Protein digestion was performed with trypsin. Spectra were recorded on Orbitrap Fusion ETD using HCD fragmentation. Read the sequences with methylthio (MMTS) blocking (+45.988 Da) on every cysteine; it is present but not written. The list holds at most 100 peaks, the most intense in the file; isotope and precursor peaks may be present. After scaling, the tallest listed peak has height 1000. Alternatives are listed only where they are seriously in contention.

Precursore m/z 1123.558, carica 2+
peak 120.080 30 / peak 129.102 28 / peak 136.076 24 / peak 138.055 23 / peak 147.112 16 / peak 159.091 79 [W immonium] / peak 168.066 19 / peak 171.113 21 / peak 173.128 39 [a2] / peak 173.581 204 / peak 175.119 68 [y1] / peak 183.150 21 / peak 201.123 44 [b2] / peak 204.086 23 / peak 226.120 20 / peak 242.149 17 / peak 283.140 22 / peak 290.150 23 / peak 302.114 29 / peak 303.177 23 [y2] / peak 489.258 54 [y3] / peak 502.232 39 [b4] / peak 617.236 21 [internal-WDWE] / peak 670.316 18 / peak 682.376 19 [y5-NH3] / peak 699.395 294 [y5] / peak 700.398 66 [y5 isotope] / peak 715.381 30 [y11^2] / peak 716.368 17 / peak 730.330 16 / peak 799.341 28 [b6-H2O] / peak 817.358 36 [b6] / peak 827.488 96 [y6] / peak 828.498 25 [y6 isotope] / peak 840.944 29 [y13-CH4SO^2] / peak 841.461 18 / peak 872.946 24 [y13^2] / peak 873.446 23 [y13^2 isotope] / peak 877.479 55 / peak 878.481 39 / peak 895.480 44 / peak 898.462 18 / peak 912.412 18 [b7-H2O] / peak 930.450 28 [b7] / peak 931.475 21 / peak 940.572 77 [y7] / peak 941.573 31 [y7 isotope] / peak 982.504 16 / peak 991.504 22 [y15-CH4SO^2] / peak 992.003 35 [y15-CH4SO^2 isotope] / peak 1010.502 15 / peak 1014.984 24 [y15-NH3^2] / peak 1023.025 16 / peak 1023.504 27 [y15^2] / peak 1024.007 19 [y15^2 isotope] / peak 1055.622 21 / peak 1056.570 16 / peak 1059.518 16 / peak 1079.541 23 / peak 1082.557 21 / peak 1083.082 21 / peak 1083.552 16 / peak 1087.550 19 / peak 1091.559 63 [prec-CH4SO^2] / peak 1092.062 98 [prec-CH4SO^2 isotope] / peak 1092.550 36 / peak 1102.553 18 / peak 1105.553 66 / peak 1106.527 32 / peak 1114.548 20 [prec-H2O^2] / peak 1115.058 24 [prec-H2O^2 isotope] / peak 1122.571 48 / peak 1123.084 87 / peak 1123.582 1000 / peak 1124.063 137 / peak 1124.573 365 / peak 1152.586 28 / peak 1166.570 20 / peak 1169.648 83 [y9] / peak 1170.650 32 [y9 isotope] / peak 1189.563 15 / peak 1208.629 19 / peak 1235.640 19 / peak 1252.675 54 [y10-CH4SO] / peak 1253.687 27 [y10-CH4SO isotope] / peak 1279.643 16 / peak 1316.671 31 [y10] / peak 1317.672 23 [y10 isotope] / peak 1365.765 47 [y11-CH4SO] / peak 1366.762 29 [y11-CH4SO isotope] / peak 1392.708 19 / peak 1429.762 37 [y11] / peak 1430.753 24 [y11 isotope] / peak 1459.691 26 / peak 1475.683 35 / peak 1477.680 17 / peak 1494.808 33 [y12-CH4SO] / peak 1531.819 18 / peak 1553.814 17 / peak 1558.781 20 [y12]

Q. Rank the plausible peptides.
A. TVWDWELM(+15.99)NDIKPIWQR [0.99]